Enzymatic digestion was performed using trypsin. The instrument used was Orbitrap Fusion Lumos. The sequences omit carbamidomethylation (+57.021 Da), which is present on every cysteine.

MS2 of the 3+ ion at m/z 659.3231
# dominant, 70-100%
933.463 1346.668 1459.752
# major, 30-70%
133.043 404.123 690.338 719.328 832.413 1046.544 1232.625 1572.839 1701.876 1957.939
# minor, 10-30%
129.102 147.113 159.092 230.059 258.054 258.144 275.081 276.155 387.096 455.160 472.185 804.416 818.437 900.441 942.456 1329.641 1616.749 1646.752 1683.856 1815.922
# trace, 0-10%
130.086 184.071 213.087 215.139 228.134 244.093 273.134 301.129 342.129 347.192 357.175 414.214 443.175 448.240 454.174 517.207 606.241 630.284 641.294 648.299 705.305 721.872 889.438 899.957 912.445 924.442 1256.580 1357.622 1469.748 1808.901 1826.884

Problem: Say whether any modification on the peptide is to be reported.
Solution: Modifications to report: none.

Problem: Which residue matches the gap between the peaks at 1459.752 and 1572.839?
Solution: It works out to 113.087, which fits leucine or isoleucine (L/I) (residue mass 113.084).

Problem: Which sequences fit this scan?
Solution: CNEIINWLDKNQTAEK
Reliability: 0.99
Other contenders: none

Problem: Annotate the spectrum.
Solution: 1459.752 -> y12, 933.463 -> y8, 1346.668 -> y11, 1701.876 -> y14, 1572.839 -> y13, 1046.544 -> y9, 1232.625 -> y10, 404.123 -> b3, 690.338 -> y6, 133.043 -> a1, 275.081 -> b2, 818.437 -> y7, 159.092 -> imm W, 1815.922 -> y15, 276.155 -> y2, 387.096 -> b3-NH3, 1683.856 -> y14-H2O, 258.144 -> y2-H2O, 1329.641 -> y11-NH3, 258.054 -> b2-NH3, 147.113 -> y1, 129.102 -> y1-H2O, 517.207 -> b4, 414.214 -> internal INW, 347.192 -> y3, 228.134 -> internal IN, 130.086 -> y1-NH3, 301.129 -> internal NW, 244.093 -> internal NE, 448.240 -> y4, 721.872 -> y12-NH3++, 273.134 -> internal NW-CO, 899.957 -> y15-NH3++, 357.175 -> internal NEI